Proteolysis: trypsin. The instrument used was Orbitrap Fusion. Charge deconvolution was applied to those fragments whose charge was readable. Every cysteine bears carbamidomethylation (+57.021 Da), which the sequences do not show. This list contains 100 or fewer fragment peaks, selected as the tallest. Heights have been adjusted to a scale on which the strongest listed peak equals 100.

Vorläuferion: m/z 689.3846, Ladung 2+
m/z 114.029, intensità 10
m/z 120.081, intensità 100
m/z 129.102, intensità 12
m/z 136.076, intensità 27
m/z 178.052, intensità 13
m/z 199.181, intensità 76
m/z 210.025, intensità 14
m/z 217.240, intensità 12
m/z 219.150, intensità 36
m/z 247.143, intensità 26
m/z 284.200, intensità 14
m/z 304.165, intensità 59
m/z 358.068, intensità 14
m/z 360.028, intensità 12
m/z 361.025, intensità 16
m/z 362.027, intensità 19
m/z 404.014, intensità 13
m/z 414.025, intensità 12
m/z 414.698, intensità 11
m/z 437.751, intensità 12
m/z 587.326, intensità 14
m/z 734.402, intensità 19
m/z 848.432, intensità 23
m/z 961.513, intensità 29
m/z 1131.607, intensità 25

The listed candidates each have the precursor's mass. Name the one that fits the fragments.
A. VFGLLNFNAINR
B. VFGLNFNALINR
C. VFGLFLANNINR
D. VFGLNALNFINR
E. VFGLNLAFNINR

VFGLLNFNAINR (A).

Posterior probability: 0.99
Annotated peaks: 120.081 = immonium F | 219.150 = a2 | 247.143 = b2 | 304.165 = b3 | 587.326 = y5 | 734.402 = y6 | 848.432 = y7 | 961.513 = y8 | 1131.607 = y10